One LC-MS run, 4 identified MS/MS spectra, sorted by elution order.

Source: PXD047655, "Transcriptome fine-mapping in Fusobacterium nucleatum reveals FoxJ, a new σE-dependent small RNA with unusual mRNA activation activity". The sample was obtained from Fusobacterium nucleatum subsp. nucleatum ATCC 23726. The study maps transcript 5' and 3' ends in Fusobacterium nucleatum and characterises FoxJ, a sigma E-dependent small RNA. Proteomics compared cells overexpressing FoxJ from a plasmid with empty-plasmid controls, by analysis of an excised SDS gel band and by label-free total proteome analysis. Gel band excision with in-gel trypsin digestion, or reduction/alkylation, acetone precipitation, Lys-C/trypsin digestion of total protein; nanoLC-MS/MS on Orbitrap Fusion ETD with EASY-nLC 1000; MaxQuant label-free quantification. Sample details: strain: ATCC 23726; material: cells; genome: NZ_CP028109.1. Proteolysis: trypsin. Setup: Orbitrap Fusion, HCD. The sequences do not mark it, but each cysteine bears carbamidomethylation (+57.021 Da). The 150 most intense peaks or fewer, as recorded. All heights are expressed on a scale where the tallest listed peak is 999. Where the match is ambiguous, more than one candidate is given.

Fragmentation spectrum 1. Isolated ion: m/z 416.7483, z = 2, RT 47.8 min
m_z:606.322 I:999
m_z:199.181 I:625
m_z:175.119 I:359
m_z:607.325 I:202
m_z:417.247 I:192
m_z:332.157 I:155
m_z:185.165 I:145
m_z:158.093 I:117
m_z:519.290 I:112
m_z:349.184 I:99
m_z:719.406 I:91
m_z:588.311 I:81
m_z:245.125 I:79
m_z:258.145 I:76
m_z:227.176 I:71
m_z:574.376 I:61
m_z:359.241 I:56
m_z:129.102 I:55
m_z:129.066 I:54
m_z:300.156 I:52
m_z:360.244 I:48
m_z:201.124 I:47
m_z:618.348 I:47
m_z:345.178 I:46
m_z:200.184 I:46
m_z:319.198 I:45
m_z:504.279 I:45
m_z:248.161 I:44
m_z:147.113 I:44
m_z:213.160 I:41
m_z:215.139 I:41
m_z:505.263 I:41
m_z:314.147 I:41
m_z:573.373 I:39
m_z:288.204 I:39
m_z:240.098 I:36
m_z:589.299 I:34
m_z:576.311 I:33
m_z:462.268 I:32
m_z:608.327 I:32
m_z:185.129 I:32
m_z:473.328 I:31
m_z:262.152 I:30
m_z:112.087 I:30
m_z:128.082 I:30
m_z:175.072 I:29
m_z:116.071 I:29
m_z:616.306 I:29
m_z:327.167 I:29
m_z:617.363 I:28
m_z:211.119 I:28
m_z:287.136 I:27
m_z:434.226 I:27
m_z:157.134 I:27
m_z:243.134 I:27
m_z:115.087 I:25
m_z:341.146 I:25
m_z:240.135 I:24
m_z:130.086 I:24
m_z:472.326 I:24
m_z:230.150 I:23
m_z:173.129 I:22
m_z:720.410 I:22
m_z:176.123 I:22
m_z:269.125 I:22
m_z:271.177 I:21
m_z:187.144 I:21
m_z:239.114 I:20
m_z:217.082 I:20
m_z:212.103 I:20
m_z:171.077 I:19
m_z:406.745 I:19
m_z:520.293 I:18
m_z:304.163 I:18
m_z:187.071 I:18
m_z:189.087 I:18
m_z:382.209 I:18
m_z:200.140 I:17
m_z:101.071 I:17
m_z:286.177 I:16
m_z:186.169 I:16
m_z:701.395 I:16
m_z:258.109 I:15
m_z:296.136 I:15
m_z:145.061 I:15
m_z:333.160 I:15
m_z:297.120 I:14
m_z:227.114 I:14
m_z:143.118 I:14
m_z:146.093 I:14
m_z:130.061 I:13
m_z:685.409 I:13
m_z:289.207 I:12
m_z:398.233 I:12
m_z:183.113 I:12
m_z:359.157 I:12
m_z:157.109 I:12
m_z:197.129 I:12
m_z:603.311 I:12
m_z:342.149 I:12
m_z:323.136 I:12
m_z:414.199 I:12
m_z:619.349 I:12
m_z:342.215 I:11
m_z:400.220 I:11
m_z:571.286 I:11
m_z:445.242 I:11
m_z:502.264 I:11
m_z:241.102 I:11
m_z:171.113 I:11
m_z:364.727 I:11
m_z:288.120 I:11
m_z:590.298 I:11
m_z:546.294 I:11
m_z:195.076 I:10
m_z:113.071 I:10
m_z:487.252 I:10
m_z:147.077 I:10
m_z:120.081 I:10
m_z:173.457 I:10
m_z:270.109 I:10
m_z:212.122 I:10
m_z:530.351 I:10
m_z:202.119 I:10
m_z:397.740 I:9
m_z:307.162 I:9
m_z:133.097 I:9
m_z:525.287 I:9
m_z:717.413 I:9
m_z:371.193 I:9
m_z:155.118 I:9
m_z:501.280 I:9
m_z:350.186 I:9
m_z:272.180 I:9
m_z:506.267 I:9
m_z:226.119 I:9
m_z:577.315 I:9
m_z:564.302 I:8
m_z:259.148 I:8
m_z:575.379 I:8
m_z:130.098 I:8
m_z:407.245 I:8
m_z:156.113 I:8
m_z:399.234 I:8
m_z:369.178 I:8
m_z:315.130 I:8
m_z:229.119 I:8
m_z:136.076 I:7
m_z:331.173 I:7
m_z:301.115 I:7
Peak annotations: 175.119 -> y1; 262.152 -> y2; 349.184 -> y3; 462.268 -> y4; 519.290 -> y5; 606.322 -> y6; 719.406 -> y7; 227.176 -> b2; 157.109 -> y1-H2O; 158.093 -> y1-NH3; 245.125 -> y2-NH3; 331.173 -> y3-H2O; 332.157 -> y3-NH3; 445.242 -> y4-NH3; 501.280 -> y5-H2O; 502.264 -> y5-NH3; 588.311 -> y6-H2O; 589.299 -> y6-NH3; 701.395 -> y7-H2O; 199.181 -> a2; 143.118 -> int. GI-CO; 145.061 -> int. SG; 147.077 -> int. SS-CO; 171.113 -> int. GI; 173.129 -> int. IS-CO; 175.072 -> int. SS; 183.113 -> int. IS-H2O; 201.124 -> int. IS; 240.135 -> int. ISG-H2O; 258.145 -> int. ISG; 345.178 -> int. SGIS; 112.087 -> immonium R-NH3; 176.123 -> y1 iso1; 200.184 -> a2 iso1; 259.148 -> int. ISG iso1; 333.160 -> y3-NH3 iso1; 350.186 -> y3 iso1; 520.293 -> y5 iso1; 590.298 -> y6-NH3 iso1; 607.325 -> y6 iso1; 608.327 -> y6 iso2; 720.410 -> y7 iso1
Best candidate: LISGISSR
Match probability: 99%

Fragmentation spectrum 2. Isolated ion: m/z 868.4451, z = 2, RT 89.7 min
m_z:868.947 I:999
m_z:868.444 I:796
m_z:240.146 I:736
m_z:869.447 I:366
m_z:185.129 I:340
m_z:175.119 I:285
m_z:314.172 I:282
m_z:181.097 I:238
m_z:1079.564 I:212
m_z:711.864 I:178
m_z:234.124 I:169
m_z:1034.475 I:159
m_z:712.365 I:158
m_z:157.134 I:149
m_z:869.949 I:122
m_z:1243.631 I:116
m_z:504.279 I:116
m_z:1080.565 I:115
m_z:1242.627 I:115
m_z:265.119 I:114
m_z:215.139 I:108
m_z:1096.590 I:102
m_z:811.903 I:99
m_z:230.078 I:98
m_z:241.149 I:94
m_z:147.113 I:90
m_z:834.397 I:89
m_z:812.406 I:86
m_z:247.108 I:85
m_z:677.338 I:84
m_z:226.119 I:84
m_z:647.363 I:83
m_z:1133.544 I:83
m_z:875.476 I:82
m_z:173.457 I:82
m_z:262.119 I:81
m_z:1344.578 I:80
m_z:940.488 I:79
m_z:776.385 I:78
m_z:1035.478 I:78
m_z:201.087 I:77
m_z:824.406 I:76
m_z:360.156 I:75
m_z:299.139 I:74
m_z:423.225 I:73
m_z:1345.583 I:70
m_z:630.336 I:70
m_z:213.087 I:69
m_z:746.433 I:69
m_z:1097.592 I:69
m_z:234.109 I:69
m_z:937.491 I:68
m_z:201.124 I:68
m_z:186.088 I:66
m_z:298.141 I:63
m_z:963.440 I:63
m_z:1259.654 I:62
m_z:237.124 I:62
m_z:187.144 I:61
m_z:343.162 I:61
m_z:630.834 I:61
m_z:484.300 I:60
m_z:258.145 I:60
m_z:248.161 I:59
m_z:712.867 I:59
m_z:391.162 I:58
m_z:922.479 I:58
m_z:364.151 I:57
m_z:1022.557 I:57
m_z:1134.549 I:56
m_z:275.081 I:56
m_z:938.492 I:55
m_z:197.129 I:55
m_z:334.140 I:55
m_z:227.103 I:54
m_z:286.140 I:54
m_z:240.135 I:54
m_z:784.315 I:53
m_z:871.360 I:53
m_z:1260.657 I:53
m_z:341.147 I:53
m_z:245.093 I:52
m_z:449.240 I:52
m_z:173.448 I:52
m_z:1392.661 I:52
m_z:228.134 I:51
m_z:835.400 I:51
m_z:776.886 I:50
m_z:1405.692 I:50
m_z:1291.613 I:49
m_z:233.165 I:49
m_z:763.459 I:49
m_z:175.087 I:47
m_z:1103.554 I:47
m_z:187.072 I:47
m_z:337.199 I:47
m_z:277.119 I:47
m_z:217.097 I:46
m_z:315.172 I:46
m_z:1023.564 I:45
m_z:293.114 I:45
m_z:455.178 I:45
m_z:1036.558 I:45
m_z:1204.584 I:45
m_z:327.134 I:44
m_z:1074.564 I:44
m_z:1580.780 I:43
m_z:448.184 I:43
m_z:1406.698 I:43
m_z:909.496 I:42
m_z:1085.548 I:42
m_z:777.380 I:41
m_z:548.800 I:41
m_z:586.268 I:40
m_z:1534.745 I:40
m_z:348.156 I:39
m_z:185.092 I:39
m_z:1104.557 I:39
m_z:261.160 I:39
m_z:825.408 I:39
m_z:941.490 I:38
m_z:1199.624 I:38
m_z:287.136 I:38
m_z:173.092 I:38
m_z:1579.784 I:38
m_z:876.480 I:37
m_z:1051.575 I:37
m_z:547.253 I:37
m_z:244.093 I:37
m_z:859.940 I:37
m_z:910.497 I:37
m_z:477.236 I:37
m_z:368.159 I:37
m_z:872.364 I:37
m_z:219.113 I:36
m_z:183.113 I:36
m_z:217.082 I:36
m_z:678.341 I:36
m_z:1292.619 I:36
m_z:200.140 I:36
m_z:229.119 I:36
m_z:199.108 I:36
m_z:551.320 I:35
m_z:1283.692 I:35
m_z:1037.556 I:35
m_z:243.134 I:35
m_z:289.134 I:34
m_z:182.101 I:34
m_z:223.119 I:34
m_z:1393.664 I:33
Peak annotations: 175.119 -> y1; 763.459 -> y6; 1096.590 -> y9; 548.800 -> y9 2+; 1259.654 -> y10; 630.336 -> y10 2+; 711.864 -> y11 2+; 776.385 -> y12 2+; 811.903 -> y13 2+; 185.129 -> b2; 314.172 -> b3; 477.236 -> b4; 484.300 -> y4-NH3; 647.363 -> y5-NH3; 746.433 -> y6-NH3; 875.476 -> y7-NH3; 1079.564 -> y9-NH3; 1242.627 -> y10-NH3; 1534.745 -> y12-NH3; 157.134 -> a2; 449.240 -> a4; 859.940 -> prec-NH3 2+; 868.444 -> prec 2+; 334.140 -> int. GFE; 364.151 -> int. AEY; 368.159 -> int. YGF; 315.172 -> b3 iso1; 630.834 -> y10 2+ iso1; 712.365 -> y11 2+ iso1; 712.867 -> y11 2+ iso2; 776.886 -> y12 2+ iso1; 812.406 -> y13 2+ iso1; 868.947 -> prec 2+ iso1; 869.447 -> prec 2+ iso2; 869.949 -> prec 2+ iso3; 876.480 -> y7-NH3 iso1; 1080.565 -> y9-NH3 iso1; 1097.592 -> y9 iso1; 1243.631 -> y10-NH3 iso1; 1260.657 -> y10 iso1
Best candidate: IAEYYGFEVYGIRR
Match probability: 99%
Probably mixed in: NFEGVITTYTEPENYTHEPCYDEEKFEK/4 at m/z 868.13, with 147.113 -> y1; 262.119 -> b2; 391.162 -> b3; 423.225 -> y3; 448.184 -> b4; 547.253 -> b5; 551.320 -> y4; 1344.578 -> y10

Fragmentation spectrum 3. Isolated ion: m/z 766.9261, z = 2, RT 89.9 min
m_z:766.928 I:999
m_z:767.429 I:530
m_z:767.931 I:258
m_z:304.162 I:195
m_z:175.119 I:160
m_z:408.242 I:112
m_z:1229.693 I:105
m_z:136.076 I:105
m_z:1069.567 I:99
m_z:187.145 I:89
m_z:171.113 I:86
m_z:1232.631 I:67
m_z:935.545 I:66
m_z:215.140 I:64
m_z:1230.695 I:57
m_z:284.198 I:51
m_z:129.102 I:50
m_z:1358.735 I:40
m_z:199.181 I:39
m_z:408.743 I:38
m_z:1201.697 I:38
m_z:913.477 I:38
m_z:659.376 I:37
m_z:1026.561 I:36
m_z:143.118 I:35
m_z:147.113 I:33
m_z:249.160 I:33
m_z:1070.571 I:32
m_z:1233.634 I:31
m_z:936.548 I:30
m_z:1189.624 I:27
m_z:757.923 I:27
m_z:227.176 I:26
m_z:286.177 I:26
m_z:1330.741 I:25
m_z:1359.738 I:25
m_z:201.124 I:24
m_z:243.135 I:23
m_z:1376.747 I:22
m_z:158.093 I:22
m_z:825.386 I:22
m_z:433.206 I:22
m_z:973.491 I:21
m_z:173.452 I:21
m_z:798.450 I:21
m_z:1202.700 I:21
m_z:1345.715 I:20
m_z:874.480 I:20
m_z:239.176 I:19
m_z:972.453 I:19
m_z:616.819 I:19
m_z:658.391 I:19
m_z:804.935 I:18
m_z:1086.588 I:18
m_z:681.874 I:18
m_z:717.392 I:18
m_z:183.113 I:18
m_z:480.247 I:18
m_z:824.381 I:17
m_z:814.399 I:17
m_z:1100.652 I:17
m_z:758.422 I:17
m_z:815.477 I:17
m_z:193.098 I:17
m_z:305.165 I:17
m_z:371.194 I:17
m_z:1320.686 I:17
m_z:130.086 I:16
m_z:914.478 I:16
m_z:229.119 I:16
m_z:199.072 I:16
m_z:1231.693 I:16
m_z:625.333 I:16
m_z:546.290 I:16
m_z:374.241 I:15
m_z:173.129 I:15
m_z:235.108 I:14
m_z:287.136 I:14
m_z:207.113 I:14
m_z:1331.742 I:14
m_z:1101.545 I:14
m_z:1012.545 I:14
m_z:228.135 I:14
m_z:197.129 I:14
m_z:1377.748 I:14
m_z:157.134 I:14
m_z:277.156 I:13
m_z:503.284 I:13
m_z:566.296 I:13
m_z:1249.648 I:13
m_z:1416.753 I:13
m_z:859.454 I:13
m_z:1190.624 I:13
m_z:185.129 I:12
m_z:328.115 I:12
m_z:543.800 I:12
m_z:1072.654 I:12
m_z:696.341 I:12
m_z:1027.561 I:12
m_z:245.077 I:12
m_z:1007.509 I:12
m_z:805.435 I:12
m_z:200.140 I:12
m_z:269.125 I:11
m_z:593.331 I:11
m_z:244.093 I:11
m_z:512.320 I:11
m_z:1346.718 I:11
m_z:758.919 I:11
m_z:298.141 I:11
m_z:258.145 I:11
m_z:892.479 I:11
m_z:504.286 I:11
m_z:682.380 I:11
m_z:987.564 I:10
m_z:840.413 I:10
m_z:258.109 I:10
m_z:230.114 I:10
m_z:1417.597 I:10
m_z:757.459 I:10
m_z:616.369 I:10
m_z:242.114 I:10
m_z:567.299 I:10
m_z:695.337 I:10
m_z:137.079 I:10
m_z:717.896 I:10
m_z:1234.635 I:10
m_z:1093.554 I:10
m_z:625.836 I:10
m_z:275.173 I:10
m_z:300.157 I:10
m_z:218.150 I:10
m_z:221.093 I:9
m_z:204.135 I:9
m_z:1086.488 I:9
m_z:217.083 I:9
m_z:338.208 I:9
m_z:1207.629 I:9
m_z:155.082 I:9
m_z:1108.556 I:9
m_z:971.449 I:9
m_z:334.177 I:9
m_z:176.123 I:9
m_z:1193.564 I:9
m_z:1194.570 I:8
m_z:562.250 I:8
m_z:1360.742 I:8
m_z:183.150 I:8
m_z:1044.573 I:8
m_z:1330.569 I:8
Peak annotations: 175.119 -> y1; 304.162 -> y2; 433.206 -> y3; 546.290 -> y4; 659.376 -> y5; 815.477 -> y6; 408.242 -> y6 2+; 1086.588 -> y9; 543.800 -> y9 2+; 1249.648 -> y10; 625.333 -> y10 2+; 681.874 -> y11 2+; 717.392 -> y12 2+; 171.113 -> b2; 284.198 -> b3; 874.480 -> b8; 987.564 -> b9; 1100.652 -> b10; 1229.693 -> b11; 1358.735 -> b12; 158.093 -> y1-NH3; 287.136 -> y2-NH3; 798.450 -> y6-NH3; 913.477 -> y7-NH3; 1012.545 -> y8-NH3; 1069.567 -> y9-NH3; 1232.631 -> y10-NH3; 616.819 -> y10-NH3 2+; 1345.715 -> y11-NH3; 1416.753 -> y12-NH3; 143.118 -> a2; 1072.654 -> a10; 1201.697 -> a11; 1330.741 -> a12; 757.923 -> prec-H2O 2+; 766.928 -> prec 2+; 157.134 -> int. AL-CO; 185.129 -> int. AL; 193.098 -> int. YG-CO; 215.140 -> int. IE-CO; 221.093 -> int. YG; 243.135 -> int. IE; 249.160 -> int. LY-CO; 277.156 -> int. LY; 334.177 -> int. LYG; 512.320 -> int. RLIE; 136.076 -> immonium Y; 137.079 -> immonium Y iso1; 176.123 -> y1 iso1; 305.165 -> y2 iso1; 408.743 -> y6 2+ iso1; 625.836 -> y10 2+ iso1; 682.380 -> y11 2+ iso1; 717.896 -> y12 2+ iso1; 758.422 -> prec-H2O 2+ iso1; 758.919 -> prec-H2O 2+ iso2; 767.429 -> prec 2+ iso1; 767.931 -> prec 2+ iso2; 914.478 -> y7-NH3 iso1; 1070.571 -> y9-NH3 iso1; 1202.700 -> a11 iso1; 1230.695 -> b11 iso1; 1231.693 -> b11 iso2; 1233.634 -> y10-NH3 iso1; 1234.635 -> y10-NH3 iso2; 1331.742 -> a12 iso1; 1346.718 -> y11-NH3 iso1; 1359.738 -> b12 iso1; 1360.742 -> b12 iso2
Best candidate: VALYGVDRLIEER
Match probability: 99%
Probably mixed in: LLEATDGEIIFEGK/2 at m/z 767.91, with 147.113 -> y1; 204.135 -> y2; 227.176 -> b2; 480.247 -> y4; 593.331 -> y5; 892.479 -> y8; 1007.509 -> y9; 1108.556 -> y10

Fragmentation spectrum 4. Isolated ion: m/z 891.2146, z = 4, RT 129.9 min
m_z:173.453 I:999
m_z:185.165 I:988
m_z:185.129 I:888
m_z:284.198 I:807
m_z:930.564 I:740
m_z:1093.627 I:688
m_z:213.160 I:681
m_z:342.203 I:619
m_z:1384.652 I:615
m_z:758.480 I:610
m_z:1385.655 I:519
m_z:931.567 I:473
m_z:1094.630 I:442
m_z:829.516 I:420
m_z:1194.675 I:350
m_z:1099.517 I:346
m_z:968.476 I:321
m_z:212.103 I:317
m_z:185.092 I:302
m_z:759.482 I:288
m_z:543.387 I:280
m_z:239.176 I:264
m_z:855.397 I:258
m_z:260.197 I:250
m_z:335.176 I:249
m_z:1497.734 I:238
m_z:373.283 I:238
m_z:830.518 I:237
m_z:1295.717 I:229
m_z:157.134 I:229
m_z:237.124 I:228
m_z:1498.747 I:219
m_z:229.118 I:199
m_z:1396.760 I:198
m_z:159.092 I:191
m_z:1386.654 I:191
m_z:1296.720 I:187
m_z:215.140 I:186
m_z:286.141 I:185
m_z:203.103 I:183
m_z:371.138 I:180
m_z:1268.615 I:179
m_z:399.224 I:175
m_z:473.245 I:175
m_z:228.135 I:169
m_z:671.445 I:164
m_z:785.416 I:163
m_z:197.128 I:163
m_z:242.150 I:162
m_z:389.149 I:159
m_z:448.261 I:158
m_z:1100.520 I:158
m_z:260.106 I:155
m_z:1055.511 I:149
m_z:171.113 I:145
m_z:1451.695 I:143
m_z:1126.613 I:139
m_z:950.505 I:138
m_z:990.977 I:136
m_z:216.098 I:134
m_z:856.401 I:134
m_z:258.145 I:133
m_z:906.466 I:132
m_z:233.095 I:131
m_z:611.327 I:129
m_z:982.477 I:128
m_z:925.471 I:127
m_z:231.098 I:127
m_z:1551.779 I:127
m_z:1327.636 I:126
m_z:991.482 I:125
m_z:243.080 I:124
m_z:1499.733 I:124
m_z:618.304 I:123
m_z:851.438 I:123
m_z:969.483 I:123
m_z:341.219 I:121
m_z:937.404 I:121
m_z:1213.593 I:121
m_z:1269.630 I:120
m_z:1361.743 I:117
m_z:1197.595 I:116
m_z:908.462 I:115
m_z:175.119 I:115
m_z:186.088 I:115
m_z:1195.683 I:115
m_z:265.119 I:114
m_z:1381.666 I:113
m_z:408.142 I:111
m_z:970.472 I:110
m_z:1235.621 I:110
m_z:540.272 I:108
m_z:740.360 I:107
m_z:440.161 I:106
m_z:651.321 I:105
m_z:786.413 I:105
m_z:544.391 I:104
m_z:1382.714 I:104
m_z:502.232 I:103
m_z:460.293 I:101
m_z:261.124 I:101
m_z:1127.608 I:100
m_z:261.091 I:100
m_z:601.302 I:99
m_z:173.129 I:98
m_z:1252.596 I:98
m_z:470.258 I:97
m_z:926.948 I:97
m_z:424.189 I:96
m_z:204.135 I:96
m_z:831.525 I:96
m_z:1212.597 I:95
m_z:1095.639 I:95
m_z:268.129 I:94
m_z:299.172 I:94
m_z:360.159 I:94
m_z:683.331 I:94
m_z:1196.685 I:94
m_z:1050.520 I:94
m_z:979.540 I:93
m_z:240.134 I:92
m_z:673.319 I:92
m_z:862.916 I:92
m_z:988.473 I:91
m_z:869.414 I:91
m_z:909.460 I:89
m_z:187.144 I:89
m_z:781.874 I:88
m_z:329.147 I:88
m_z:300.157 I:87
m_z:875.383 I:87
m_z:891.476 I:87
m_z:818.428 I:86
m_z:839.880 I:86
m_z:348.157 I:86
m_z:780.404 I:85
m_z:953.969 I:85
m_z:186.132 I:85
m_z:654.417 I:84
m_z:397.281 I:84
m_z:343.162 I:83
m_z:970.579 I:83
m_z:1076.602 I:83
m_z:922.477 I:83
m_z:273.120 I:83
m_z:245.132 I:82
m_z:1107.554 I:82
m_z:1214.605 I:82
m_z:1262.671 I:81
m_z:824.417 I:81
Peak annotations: 260.197 -> y2; 373.283 -> y3; 187.144 -> y3 2+; 543.387 -> y5; 671.445 -> y6; 758.480 -> y7; 829.516 -> y8; 930.564 -> y9; 1093.627 -> y10; 1194.675 -> y11; 1295.717 -> y12; 1396.760 -> y13; 213.160 -> b2; 342.203 -> b3; 473.245 -> b4; 601.302 -> b5; 862.916 -> b18 2+; 926.948 -> b19 2+; 990.977 -> b21 2+; 654.417 -> y6-NH3; 1076.602 -> y10-NH3; 185.165 -> a2; 186.088 -> int. GGA; 240.134 -> int. GTV-H2O; 242.150 -> int. GAL; 258.145 -> int. GTV; 273.120 -> int. SQG; 284.198 -> int. GLL; 299.172 -> int. QGL; 360.159 -> int. VEM; 371.138 -> int. EMQ-H2O; 389.149 -> int. EMQ; 397.281 -> int. GLLL; 544.391 -> y5 iso1; 759.482 -> y7 iso1; 830.518 -> y8 iso1; 831.525 -> y8 iso2; 931.567 -> y9 iso1; 991.482 -> b21 2+ iso1; 1094.630 -> y10 iso1; 1095.639 -> y10 iso2; 1195.683 -> y11 iso1; 1196.685 -> y11 iso2; 1296.720 -> y12 iso1
Best candidate: LVEMQSEGGAAGTVHGSLQAGALTTTYTASQGLLLK selected as M+1
Match probability: 90%